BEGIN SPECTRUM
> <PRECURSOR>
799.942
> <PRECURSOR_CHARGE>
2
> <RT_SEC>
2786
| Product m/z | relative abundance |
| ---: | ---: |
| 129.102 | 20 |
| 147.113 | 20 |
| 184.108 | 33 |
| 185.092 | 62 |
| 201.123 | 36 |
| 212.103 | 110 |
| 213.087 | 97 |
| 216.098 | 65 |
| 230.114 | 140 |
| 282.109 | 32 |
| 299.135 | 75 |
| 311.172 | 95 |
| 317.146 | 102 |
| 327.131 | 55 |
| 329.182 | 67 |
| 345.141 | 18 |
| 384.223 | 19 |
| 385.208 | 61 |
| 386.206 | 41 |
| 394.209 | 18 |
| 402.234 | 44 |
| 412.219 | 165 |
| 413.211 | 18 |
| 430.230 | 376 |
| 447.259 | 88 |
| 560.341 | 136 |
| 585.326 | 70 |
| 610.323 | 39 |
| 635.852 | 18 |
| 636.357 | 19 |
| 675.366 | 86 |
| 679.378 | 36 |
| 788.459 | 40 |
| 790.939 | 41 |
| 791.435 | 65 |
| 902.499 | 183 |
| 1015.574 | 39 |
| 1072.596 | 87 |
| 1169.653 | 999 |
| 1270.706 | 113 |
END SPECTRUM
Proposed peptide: ISQTPGINLDLGSGVK
Certainty: 0.99
Monoisotopic mass: 1597.8675 Da
Bond coverage: 11 of 15
Protein: X antigen family member 1 (XAGE1A, Q9HD64)
Position in protein: 44-59
Precursor neutral mass: 1597.869 Da
Order not fixed by the main ion series: I1-S2, G12-V15
Fragment assignments: y1 = 147.113, y5 = 447.259, y6 = 560.341, y7 = 675.366, y8 = 788.459, y9 = 902.499, y10 = 1015.574, y11 = 1072.596, y12 = 1169.653, y12(2+) = 585.326, y13 = 1270.706, y13(2+) = 635.852, b2 = 201.123, b3 = 329.182, b4 = 430.230, y1-18 = 129.102, b3-18 = 311.172, b4-18 = 412.219, b4-17 = 413.211, b7-18 = 679.378, a4 = 402.234, precursor-18(2+) = 790.939, precursor-17(2+) = 791.435, int QT-18 = 212.103, int SQ = 216.098, int QT = 230.114, int SQT-18 = 299.135, int SQT = 317.146, int PGINLD = 610.323, y13(2+) isotope = 636.357

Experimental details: Species sampled: Homo sapiens. How were the ions fragmented? By HCD.